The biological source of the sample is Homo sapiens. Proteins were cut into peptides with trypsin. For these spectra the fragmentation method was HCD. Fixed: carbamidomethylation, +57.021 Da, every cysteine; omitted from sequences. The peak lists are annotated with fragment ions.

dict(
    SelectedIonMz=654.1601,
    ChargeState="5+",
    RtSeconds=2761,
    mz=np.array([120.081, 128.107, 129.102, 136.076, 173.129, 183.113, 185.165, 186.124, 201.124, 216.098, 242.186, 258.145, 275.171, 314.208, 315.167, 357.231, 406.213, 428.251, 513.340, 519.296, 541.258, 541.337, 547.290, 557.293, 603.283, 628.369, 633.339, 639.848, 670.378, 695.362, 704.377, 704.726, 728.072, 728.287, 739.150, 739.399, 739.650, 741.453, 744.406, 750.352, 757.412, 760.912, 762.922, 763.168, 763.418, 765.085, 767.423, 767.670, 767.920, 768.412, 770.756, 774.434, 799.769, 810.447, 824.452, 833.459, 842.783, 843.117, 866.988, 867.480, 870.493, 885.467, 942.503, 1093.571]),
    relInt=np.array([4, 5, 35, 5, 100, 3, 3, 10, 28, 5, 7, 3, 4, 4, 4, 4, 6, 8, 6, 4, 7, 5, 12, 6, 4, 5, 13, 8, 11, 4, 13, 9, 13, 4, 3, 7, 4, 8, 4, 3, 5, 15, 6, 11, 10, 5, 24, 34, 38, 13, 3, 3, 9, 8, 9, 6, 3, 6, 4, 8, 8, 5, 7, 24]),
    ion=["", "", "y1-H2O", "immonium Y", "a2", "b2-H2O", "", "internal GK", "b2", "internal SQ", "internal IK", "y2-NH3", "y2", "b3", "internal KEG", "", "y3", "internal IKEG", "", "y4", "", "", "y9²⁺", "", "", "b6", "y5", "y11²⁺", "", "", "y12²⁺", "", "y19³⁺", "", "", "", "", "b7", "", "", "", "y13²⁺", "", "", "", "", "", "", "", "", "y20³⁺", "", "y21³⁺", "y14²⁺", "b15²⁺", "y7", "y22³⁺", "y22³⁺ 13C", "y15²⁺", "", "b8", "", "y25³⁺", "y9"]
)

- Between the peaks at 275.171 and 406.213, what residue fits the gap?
  A gap of 131.042 fits methionine (M), residue mass 131.040.

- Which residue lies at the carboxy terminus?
  Lysine (K)

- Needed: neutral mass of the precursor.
  3265.764 Da, which is the difference m/z − 1.00728 multiplied by 5.

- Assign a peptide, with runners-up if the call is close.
  SIIKEGIESQASYKIVIEGKPYTVNLMQK - 99%

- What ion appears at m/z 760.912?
  m/z 760.912 is labelled y13²⁺, which refers to the last 13 residues (IEGKPYTVNLMQK), charge 2+.

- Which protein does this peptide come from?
  Disintegrin and metalloproteinase domain-containing protein 2 (ADAM2, Q99965), residues 35 to 63.